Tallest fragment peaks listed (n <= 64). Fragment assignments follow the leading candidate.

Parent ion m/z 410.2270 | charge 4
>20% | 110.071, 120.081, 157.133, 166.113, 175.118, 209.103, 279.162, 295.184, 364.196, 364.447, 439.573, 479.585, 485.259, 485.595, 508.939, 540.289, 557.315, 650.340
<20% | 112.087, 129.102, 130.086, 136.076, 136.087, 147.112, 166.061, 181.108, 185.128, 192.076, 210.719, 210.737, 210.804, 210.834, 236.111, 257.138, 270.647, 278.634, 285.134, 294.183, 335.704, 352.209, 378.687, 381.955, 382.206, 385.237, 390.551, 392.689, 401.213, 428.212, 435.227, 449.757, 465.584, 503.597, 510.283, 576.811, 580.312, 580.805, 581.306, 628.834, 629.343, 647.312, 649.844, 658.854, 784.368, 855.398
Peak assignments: y1 +R = 175.118 | y2^2+ +R = 166.113 | y4 +PE = 557.315 | y4^2+ = 279.162 | y5^2+ +I = 335.704 | y6^2+ +V = 385.237 | y7^2+ +E = 449.757 | y8^3+ +R = 352.209 | y9^3+ +D = 390.551 | y10^2+ +F = 658.854 | y10^3+ = 439.573 | y11^3+ +H = 485.259 | y11^4+ = 364.196 | y12^3+ +A = 508.939 | y12^4+ = 381.955 | b2 +LA = 185.128 | y4-NH3 = 540.289 | y4-NH3^2+ = 270.647 | y9-NH3^2+ = 576.811 | y10-H2O^2+ = 649.844 | y10-NH3^2+ = 650.340 | b10-NH3^2+ = 581.306 | a2 = 157.133 | internal AH-CO = 181.108 | internal AH = 209.103 | internal HF-CO = 257.138 | internal HF = 285.134 | imm(H) = 110.071 | imm(R-NH3) = 112.087 | imm(F) = 120.081 | y11^4+ isotope = 364.447 | y12^4+ isotope = 382.206 | y11^3+ isotope = 485.595
ID: LAHFDREVIPERR, 0.99
Modified residues: none | Formula: C72H116N24O20 | Explained intensity: 74% | Measured neutral mass: 1636.879 Da

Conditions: The sample was digested using trypsin. Data acquired on Q Exactive HF.